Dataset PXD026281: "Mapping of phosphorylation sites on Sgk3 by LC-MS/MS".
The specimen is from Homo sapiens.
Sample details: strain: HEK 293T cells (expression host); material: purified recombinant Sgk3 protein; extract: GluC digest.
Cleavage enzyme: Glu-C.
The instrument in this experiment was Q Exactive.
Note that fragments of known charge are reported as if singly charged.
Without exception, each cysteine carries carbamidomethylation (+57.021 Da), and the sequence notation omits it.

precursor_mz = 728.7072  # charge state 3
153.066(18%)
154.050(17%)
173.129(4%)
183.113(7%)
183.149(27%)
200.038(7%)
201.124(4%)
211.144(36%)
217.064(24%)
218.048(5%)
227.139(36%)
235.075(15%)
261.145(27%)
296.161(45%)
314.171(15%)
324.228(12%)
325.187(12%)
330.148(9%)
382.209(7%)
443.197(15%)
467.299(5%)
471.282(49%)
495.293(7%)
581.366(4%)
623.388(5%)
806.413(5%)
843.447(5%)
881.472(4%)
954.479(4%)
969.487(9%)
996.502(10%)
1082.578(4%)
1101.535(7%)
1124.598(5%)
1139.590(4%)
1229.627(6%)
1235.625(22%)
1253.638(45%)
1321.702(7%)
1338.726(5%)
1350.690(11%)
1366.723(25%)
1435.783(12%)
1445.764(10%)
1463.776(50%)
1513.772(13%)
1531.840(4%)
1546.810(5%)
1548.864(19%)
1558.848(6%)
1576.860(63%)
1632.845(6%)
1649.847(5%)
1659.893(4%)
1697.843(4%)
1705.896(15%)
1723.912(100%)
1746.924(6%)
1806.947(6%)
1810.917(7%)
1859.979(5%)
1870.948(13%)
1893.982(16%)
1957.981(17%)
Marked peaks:
227.139 b2
261.145 y2
296.161 b3-H2O
314.171 b3
324.228 internal PLI
325.187 internal PLN
382.209 internal PLNG
443.197 b4-H2O
471.282 y4
495.293 internal PLNGL
623.388 internal PLNGLK
843.447 y7
954.479 y8-H2O
1101.535 y9
1229.627 y10
1513.772 y13
1649.847 b15-CH4SO
1705.896 y15-H2O
1723.912 y15
1806.947 y16-CH4SO
1859.979 b17-CH4SO
1870.948 y16
1893.982 y17-CH4SO
1957.981 y17
Best candidate: [Acetyl]-ALSM[Oxidation]PLNGLKEEDKEPLIE (secure, 99%)
PTMs: acetylation on the N-terminus and oxidation on M4
Theoretical neutral mass: 2183.1032 Da
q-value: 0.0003
Protein: Chloride intracellular channel protein 4 (CLIC4, Q9Y696)
Location: 2-20
Precursor neutral mass: 2183.100 Da
Residues the ladder does not order: A1-L2, P5-L6, N7-L9, D13-E15, P16-L17, I18-E19